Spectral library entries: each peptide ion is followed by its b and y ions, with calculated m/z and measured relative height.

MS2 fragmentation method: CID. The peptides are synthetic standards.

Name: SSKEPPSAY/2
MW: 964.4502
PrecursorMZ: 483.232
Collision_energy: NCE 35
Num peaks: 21
175.071 7 b2+
182.081 54 y1+
253.118 17 y2+
265.134 1 b5++
303.166 13 b3+
313.661 1 b6++
340.150 4 y3+
357.177 1 b7++
392.695 47 b8++
396.200 2 y7++
432.209 47 b4+
437.203 16 y4+
439.716 6 y8++
529.262 9 b5+
534.256 60 y5+
626.314 5 b6+
663.298 12 y6+
713.346 22 b7+
784.384 100 b8+
791.393 35 y7+
878.425 3 y8+

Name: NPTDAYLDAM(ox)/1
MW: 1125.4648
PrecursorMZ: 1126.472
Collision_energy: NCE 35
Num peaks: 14
313.151 1 b3+
352.117 4 y3+
428.178 8 b4+
465.201 11 y4+
499.215 19 b5+
628.265 24 y5+
662.278 59 b6+
699.302 13 y6+
775.362 72 b7+
814.329 10 y7+
890.389 94 b8+
915.376 12 y8+
961.426 100 b9+
1012.429 42 y9+

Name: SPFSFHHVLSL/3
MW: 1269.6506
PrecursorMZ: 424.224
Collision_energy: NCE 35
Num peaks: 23
132.102 9 y1+
185.092 4 b2+
219.134 33 y2+
332.160 4 b3+
332.218 4 y3+
352.164 1 b6++
353.206 1 y6++
419.193 1 b4+
420.693 1 b7++
431.286 1 y4+
470.227 29 b8++
470.256 29 y8++
526.769 69 b9++
543.790 30 y9++
568.345 1 y5+
570.285 100 b10++
592.317 11 y10++
703.320 1 b6+
705.404 1 y6+
840.379 1 b7+
852.473 1 y7+
939.447 1 b8+
939.505 1 y8+

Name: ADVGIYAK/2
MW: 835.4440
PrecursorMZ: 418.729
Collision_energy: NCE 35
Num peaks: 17
147.113 2 y1+
187.071 10 b2+
218.150 10 y2+
247.652 1 y4++
276.163 1 y5++
286.140 19 b3+
325.697 7 y6++
343.161 7 b4+
381.213 12 y3+
383.211 6 y7++
456.245 5 b5+
494.297 7 y4+
551.319 100 y5+
619.309 1 b6+
650.387 31 y6+
690.346 2 b7+
765.414 1 y7+

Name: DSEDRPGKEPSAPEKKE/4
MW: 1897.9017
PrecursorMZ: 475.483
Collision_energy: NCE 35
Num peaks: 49
138.581 1 y2++
148.060 4 y1+
178.436 1 y4+++
203.066 21 b2+
234.466 1 y6+++
263.476 1 y7+++
267.150 1 y4++
276.155 8 y2+
302.122 2 b5++
332.109 3 b3+
338.821 1 b9+++
350.648 1 b6++
351.195 7 y6++
371.172 1 b10+++
379.159 3 b7++
381.540 2 y10+++
394.711 4 y7++
400.183 3 b11+++
400.547 3 y11+++
404.250 14 y3+
447.136 100 b4+
499.227 35 b14+++
533.293 11 y4+
541.925 4 b15+++
571.806 2 y10++
599.770 9 b11++
600.317 11 y11++
603.237 13 b5+
630.346 54 y5+
635.289 30 b12++
648.843 8 y12++
700.290 1 b6+
701.383 4 y6+
726.894 1 y13++
748.337 7 b14++
757.311 2 b7+
784.407 1 y14++
788.415 2 y7+
812.384 7 b15++
848.929 1 y15++
876.432 1 b16++
885.406 6 b8+
885.468 6 y8+
892.445 1 y16++
1014.449 1 b9+
1014.510 1 y9+
1111.501 1 b10+
1142.605 1 y10+
1269.571 1 b12+

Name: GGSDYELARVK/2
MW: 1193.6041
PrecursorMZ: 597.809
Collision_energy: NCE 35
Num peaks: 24
202.082 5 b3+
246.181 12 y2+
317.109 17 b4+
358.227 2 y6++
402.282 40 y3+
439.758 91 y7++
473.319 80 y4+
475.222 14 b9++
480.173 15 b5+
497.272 30 y8++
524.757 4 b10++
540.788 49 y9++
569.299 25 y10++
586.404 100 y5+
609.215 9 b6+
715.446 90 y6+
722.299 9 b7+
793.336 8 b8+
878.509 63 y7+
949.437 35 b9+
993.536 9 y8+
1048.506 39 b10+
1080.568 2 y9+
1137.590 1 y10+

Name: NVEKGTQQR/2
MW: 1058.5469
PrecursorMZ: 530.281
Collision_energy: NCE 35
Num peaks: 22
175.119 6 y1+
214.119 23 b2+
236.132 1 b4++
295.156 1 y5++
303.178 5 y2+
315.166 2 b6++
343.161 30 b3+
359.204 8 y6++
379.196 1 b7++
423.725 36 y7++
431.236 15 y3+
443.225 2 b8++
471.256 7 b4+
473.259 18 y8++
532.284 1 y4+
589.305 97 y5+
629.325 4 b6+
717.400 50 y6+
757.384 3 b7+
846.443 100 y7+
885.442 4 b8+
945.511 1 y8+

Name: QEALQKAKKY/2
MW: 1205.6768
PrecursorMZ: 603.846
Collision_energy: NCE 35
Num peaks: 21
258.108 8 b2+
310.176 49 y2+
319.205 2 y5++
329.146 11 b3+
385.214 2 b7++
438.271 8 y3+
439.777 10 y7++
442.230 3 b4+
449.261 4 b8++
475.295 22 y8++
509.308 13 y4+
513.309 100 b9++
539.816 3 y9++
570.288 6 b5+
637.403 18 y5+
698.383 4 b6+
765.462 10 y6+
769.420 10 b7+
878.546 7 y7+
897.515 24 b8+
949.583 19 y8+

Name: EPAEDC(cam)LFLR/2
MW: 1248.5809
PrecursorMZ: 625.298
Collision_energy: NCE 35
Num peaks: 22
175.119 1 y1+
227.103 1 b2+
288.203 59 y2+
298.140 3 b3+
354.697 1 y5++
412.210 1 y6++
427.182 1 b4+
435.271 100 y3+
476.731 7 y7++
512.250 49 y8++
542.209 2 b5+
548.355 27 y4+
560.776 4 y9++
702.240 1 b6+
708.386 38 y5+
815.324 1 b7+
823.413 94 y6+
952.456 14 y7+
962.392 1 b8+
1023.493 11 y8+
1075.476 2 b9+
1120.546 1 y9+

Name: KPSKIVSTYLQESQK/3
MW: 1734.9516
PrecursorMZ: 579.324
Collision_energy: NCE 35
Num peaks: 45
157.097 1 b3++
221.145 1 b4++
226.155 4 b2+
246.127 3 y4++
275.171 2 y2+
310.156 3 y5++
313.187 4 b3+
327.221 5 b6++
362.203 17 y3+
366.698 7 y6++
370.737 2 b7++
421.261 5 b8++
441.282 3 b4+
448.230 9 y7++
491.246 22 y4+
498.753 7 y8++
502.792 10 b9++
542.269 12 y9++
554.366 8 b5+
559.334 22 b10++
591.804 1 y10++
619.305 45 y5+
623.364 10 b11++
648.346 3 y11++
653.434 11 b6+
687.885 14 b12++
712.393 4 y12++
731.401 8 b13++
732.389 53 y6+
740.466 6 b7+
755.909 21 y13++
795.430 24 b14++
804.436 100 y14++
841.514 6 b8+
895.452 19 y7+
996.500 5 y8+
1004.578 4 b9+
1083.532 8 y9+
1117.662 2 b10+
1182.600 3 y10+
1245.720 1 b11+
1295.684 1 y11+
1374.763 1 b12+
1423.779 1 y12+
1461.795 1 b13+

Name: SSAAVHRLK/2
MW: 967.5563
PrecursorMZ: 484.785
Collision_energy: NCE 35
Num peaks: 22
147.113 10 y1+
175.071 2 b2+
246.108 14 b3+
260.197 6 y2+
277.140 5 b6++
277.182 5 y4++
317.146 38 b4+
326.716 10 y5++
355.191 16 b7++
362.235 17 y6++
411.733 11 b8++
416.214 34 b5+
416.298 34 y3+
441.269 13 y8++
553.273 100 b6+
553.357 100 y4+
652.425 40 y5+
709.374 12 b7+
723.462 17 y6+
794.500 8 y7+
822.458 22 b8+
881.532 1 y8+

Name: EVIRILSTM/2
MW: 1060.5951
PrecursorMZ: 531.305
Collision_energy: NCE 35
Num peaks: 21
150.058 2 y1+
229.118 4 b2+
251.106 18 y2+
306.197 1 b5++
338.138 60 y3+
342.202 1 b3+
362.739 1 b6++
406.255 1 b7++
417.249 1 y7++
451.222 7 y4+
456.779 6 b8++
466.784 1 y8++
498.303 6 b4+
564.306 5 y5+
611.388 5 b5+
720.407 7 y6+
724.472 100 b6+
811.504 15 b7+
833.491 9 y7+
912.551 13 b8+
932.560 1 y8+

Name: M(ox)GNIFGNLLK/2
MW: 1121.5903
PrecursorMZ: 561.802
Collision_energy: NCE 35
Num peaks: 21
205.064 13 b2+
260.197 8 y2+
272.676 1 y5++
319.107 20 b3+
346.211 1 y6++
373.281 5 y3+
402.753 1 y7++
432.191 37 b4+
459.774 1 y8++
487.324 5 y4+
488.285 2 y9++
544.345 57 y5+
579.260 11 b5+
636.281 1 b6+
691.414 100 y6+
750.324 2 b7+
804.498 35 y7+
863.408 5 b8+
918.541 12 y8+
975.562 5 y9+
976.492 13 b9+